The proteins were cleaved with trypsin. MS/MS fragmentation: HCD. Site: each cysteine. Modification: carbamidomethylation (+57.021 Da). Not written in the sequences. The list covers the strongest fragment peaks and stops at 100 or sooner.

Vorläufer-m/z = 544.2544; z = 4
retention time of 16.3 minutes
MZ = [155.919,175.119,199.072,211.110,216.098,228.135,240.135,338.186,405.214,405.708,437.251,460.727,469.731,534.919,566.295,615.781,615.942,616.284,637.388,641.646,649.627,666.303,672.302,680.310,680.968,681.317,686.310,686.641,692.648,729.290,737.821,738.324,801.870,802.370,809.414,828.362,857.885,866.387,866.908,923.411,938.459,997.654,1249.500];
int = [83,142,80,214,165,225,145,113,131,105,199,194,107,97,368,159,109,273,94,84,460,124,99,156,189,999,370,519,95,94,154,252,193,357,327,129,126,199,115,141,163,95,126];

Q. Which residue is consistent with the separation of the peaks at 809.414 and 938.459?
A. The gap is 129.045, which matches glutamate (E), residue mass 129.043.

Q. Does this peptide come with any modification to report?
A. No, there is none to report.

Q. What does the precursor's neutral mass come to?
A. The m/z less the proton mass (1.00728), all multiplied by 4, is 2172.988 Da.

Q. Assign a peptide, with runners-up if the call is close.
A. VQTNEKDEYEEKDEVYR - 99%

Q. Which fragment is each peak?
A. 175.12 -> y_1; 211.11 -> b_2-NH3; 216.10 -> int TN; 228.14 -> b_2; 338.19 -> y_2; 405.21 -> y_6(2+); 437.25 -> y_3; 460.73 -> y_7-H2O(2+); 469.73 -> y_7(2+); 534.92 -> y_12(3+); 566.30 -> y_4; 615.78 -> y_9(2+); 615.94 -> y_14(3+); 649.63 -> y_15(3+); 680.31 -> y_10(2+); 681.32 -> y_5; 737.82 -> y_11(2+); 738.32 -> b_12-H2O(2+); 801.87 -> y_12(2+); 802.37 -> y_12(2+) iso1; 809.41 -> y_6; 857.89 -> y_13-NH3(2+); 866.39 -> y_13(2+); 923.41 -> y_14(2+); 938.46 -> y_7

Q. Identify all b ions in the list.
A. b2.

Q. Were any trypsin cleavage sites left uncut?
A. Number missed: 2, directly after K6 and K12.

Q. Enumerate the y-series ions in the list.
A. y1, y2, y3, y4, y5, y6, y7, y9, y10, y11, y12, y13, y14 and y15.